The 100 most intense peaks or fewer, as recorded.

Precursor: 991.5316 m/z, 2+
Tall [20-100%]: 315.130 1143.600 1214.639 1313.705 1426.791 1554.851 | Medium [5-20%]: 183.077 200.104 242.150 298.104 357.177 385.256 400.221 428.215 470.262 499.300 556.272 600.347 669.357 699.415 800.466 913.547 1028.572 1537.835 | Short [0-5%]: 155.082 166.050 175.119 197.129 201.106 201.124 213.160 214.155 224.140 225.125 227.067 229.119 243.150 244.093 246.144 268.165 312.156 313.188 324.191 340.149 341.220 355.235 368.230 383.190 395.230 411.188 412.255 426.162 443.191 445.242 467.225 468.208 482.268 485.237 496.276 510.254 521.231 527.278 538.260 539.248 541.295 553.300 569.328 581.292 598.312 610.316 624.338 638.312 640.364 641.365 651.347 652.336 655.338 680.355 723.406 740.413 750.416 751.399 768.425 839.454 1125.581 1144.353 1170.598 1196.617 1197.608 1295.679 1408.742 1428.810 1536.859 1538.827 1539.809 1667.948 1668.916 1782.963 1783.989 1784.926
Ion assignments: y1 = 175.12, y3 = 385.26, y4 = 499.30, y5 = 600.35, y6 = 699.42, y7 = 800.47, y8 = 913.55, y9 = 1028.57, y10 = 1143.60, y11 = 1214.64, y12 = 1313.71, y13 = 1426.79, y14 = 1554.85, y15 = 1667.95, y16 = 1782.96, b2 = 200.10, b3 = 315.13, b4 = 428.22, b5 = 556.27, b6 = 669.36, b7 = 768.43, y3-17 = 368.23, y4-17 = 482.27, y10-18 = 1125.58, y14-17 = 1537.84, b2-17 = 183.08, b3-17 = 298.10, b4-17 = 411.19, b5-18 = 538.26, b5-17 = 539.25, b6-18 = 651.35, b6-17 = 652.34, b7-18 = 750.42, b7-17 = 751.40, a4 = 400.22, a6 = 641.37, internal-TV = 201.12, internal-LV = 213.16, internal-IQ-28 = 214.16, internal-DI = 229.12, internal-IQ = 242.15, internal-QD = 244.09, internal-QLV = 341.22, internal-IQL = 355.24, internal-QDI = 357.18, internal-QLVA = 412.26, internal-DIQL = 470.26, internal-QDIQ = 485.24, b2 13C = 201.11, y14-17 13C = 1538.83
Proposed peptides: {"AQDIQLVADDLTVTNPIR": "almost certain, 99%"}
Modifications: none; Molecular formula: C85H144N24O30; Calculated monoisotopic mass: 1981.0480 Da; Precursor error: +0.3 ppm; Bond coverage: 15 of 17; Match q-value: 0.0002; Protein match: Enolase (BJF96_g7533, A0A2J8FR21); Protein's organism: Verticillium dahliae

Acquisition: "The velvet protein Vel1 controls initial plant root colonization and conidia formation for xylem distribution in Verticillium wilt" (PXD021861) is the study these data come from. The sample comes from Verticillium dahliae JR2. The study characterises the four velvet proteins of the plant-pathogenic fungus Verticillium dahliae (Vel1, Vel2, Vel3, Vos1) in development, secondary metabolism and tomato infection. For the proteomics part, GFP-tagged velvet proteins were affinity-purified from vegetative mycelium with GFP-Trap beads and compared with free GFP and wild-type controls to find interaction partners. Experimental condition: strain: JR2; material: mycelium; medium: potato dextrose medium; time: 72 h growth; extract: GFP-Trap affinity pull-down. Proteolytic enzyme: trypsin. The measurements were made on Q Exactive HF. Note that fragments of known charge are reported as if singly charged.